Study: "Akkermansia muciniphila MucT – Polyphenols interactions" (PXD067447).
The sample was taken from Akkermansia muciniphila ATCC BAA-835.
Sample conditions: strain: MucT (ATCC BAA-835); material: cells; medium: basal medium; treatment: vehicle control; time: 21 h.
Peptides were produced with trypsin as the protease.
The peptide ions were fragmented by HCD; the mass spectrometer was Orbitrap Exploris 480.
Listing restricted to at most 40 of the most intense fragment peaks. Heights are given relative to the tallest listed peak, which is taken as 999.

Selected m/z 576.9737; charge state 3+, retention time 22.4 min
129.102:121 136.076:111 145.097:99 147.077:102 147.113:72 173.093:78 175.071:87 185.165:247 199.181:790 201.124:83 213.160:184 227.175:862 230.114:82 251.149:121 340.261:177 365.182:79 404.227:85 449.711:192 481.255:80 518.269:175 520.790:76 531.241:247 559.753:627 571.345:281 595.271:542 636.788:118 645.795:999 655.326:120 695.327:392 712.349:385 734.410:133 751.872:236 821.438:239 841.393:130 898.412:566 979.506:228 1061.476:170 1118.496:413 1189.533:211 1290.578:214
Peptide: ILIVTAGYGEGHNSAAR - 99%
Mods: none; Elemental formula: C75H121N23O24; Theoretical neutral mass: 1727.8955 Da; Precursor error: +2.2 ppm; Backbone bonds with an ion: 12 of 16; Order taken from the database: S14-R17
Fragment matches: 136.076: immonium Y; 145.097: int TA-CO; 173.093: int TA; 185.165: int IV-CO; 199.181: a2; 201.124: int VT; 213.160: int IV; 227.175: b2; 230.114: int TAG; 340.261: b3; 404.227: y4; 449.711: y9²⁺; 518.269: y5; 531.241: y10²⁺; 559.753: y11²⁺; 595.271: y12²⁺; 636.788: y13-H2O²⁺; 645.795: y13²⁺; 655.326: y6; 695.327: y14²⁺; 712.349: y7; 751.872: y15²⁺; 841.393: y8; 898.412: y9; 1061.476: y10; 1118.496: y11; 1189.533: y12; 1290.578: y13
Probable second peptide in the scan: SSGTSYPDVLK, 2+, precursor 577.29. Ions: 147.113: y1; 175.071: b2; 571.345: y5; 734.410: y6; 821.438: y7; 979.506: y9